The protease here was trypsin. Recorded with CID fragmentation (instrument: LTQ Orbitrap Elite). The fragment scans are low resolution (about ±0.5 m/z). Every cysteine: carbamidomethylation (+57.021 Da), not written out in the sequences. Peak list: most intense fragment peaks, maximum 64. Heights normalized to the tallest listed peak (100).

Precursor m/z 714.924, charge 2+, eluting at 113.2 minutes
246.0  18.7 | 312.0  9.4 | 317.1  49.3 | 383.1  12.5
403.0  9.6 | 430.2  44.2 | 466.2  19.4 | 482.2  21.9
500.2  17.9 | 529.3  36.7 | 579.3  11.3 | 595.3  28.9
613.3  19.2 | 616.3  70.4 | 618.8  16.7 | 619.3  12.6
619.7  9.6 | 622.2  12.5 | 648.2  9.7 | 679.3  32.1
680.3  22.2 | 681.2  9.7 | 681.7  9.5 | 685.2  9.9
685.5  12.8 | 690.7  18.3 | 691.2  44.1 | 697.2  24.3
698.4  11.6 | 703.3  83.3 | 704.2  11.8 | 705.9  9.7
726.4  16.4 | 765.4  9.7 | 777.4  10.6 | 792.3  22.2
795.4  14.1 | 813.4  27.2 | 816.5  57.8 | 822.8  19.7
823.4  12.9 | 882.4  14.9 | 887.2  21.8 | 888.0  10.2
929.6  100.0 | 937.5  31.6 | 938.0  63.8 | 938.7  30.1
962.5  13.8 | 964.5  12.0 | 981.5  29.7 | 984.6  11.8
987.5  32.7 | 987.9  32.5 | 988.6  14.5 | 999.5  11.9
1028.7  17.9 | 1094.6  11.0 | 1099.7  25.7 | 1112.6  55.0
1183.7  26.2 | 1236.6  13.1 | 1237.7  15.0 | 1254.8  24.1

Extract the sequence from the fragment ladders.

The precursor, m/z 714.924 with charge state 2+, has neutral mass 1427.833 Da.

In the y series, reading runs from the C-terminus and begins at water plus a proton (19.018):
y2 246.0: +227.0 = possibly A + R, or K/Q + V, or L/I + N
y3 317.1: +71.1 = A
y4 430.2: +113.1 = L/I
y5 529.3: +99.1 = V
y6 616.3: +87.0 = S
y7 703.3: +87.0 = S
y8 816.5: +113.2 = L/I
y9 929.6: +113.1 = L/I
y10 1028.7: +99.1 = V
y11 1099.7: +71.0 = A
MH+ minus the last y ion: 329.1 = a gap, left open

b ladder, starting at 1.007 for a proton, read from the N-terminus:
b(n) 500.2: +499.2 = a gap, left open
b(n) 613.3: +113.1 = L/I
b(n) 726.4: +113.1 = L/I
b(n) 813.4: +87.0 = S
b(n) 999.5: +186.1 = possibly W, or A + D, or E + G, or S + V
b(n) 1112.6: +113.1 = L/I
b(n) 1183.7: +71.1 = A
b(n) 1254.8: +71.1 = A
Spacing between the final b ion and MH+ minus water: 156.0 = R

From these steps alone: [329.1 Da]AVLLSSVLAAR. Read L as L or I.

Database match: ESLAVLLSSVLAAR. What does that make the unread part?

- ESL: calculated 329.159, observed 329.1
The whole peptide comes to 1427.835 Da, against 1427.833 measured.

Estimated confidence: 99%
Fragment assignments:
y2	246.0
b3-H2O	312.0
y3	317.1
b4-H2O	383.1
y4	430.2
b5-H2O	482.2
b5	500.2
y5	529.3
b6-H2O	595.3
b6	613.3
y6	616.3
y7	703.3
y7 isotope	704.2
precursor-H2O 2+	705.9
b7	726.4
b8-H2O	795.4
b8	813.4
y8	816.5
b9-H2O	882.4
y9	929.6
b10-H2O	981.5
b10	999.5
y10	1028.7
b11-H2O	1094.6
y11	1099.7
b11	1112.6
b12	1183.7
b13	1254.8